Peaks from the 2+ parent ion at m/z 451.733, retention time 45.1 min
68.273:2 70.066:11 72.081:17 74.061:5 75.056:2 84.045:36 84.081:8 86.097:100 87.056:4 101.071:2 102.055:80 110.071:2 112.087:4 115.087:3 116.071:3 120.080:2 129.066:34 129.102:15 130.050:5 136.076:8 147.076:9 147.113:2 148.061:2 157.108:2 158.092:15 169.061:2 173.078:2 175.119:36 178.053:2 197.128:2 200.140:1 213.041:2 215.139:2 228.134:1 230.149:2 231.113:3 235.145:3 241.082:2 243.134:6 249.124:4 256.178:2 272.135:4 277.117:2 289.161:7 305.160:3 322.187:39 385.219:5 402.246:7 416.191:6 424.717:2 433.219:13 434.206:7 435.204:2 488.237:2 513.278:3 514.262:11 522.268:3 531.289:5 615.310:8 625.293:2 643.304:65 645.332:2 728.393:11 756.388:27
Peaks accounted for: 175.119 y1 +R; 289.161 y2 +N; 402.246 y3 +I; 531.289 y4 +E; 243.134 b2 +LE; 157.108 y1-H2O; 158.092 y1-NH3; 272.135 y2-NH3; 385.219 y3-NH3; 513.278 y4-H2O; 514.262 y4-NH3; 643.304 y5-NH3; 215.139 a2; 84.045 imm. E-H2O; 86.097 imm. L/I; 87.056 imm. N; 102.055 imm. E; 112.087 imm. R-NH3
Leading candidate: LEEEINR (outside chance); else EIDRELQ (outside chance); else ELDRELQ (outside chance)
Neutral mass: 901.451 Da

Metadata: Species in the dataset: Homo sapiens and Mus musculus. Proteins were proteolysed with trypsin. The instrument in this experiment was Q Exactive.